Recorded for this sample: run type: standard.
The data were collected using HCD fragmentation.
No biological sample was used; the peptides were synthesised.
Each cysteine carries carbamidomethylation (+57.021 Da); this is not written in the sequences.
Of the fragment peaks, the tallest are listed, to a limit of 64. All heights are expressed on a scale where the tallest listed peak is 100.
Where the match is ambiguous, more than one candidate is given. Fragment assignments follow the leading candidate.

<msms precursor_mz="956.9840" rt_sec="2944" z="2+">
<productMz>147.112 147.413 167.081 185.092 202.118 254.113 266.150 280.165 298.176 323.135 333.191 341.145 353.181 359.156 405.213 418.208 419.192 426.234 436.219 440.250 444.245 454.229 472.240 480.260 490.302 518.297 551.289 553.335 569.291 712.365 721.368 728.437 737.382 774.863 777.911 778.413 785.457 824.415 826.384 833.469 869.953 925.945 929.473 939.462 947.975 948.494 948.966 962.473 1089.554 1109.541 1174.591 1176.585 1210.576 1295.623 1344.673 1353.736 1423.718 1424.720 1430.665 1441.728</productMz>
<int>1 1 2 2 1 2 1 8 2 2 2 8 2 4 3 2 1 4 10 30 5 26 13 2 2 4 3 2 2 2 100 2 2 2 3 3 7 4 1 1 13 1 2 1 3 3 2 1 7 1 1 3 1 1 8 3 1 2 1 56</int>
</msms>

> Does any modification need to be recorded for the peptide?
None to report.

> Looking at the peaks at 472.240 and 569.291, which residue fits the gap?
A gap of 97.051 fits proline (P), residue mass 97.053.

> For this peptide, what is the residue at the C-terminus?
Lysine (K).

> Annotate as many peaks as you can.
[(147.112, "y1 +K"), (333.191, "y2 +W"), (480.260, "y3 +F"), (1089.554, "y9"), (1176.585, "y10 +S"), (1344.673, "y12 +PA"), (1441.728, "y13 +P"), (721.368, "y13++"), (777.911, "y14++ +L"), (869.953, "y16++ +PS"), (359.156, "b4"), (472.240, "b5 +L"), (569.291, "b6 +P"), (737.382, "b8 +PA"), (824.415, "b9 +S"), (1423.718, "y13-H2O"), (712.365, "y13-H2O++"), (254.113, "b3-H2O"), (341.145, "b4-H2O"), (454.229, "b5-H2O"), (444.245, "a5"), (947.975, "prec-H2O++"), (167.081, "int. SP-H2O"), (185.092, "int. SP"), (266.150, "int. PPA"), (280.165, "int. PSL-H2O"), (298.176, "int. PSL"), (353.181, "int. PPAS"), (778.413, "y14++ isotope"), (1424.720, "y13-H2O isotope")]

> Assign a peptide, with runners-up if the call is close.
SSPSLPPASPCPALAFWK (very high)

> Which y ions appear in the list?
y1, y2, y3, y9, y10, y12, y13, y14 and y16.

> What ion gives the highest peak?
m/z 721.368 is due to y13++, that is, the last 13 residues (PPASPCPALAFWK), charge 2+.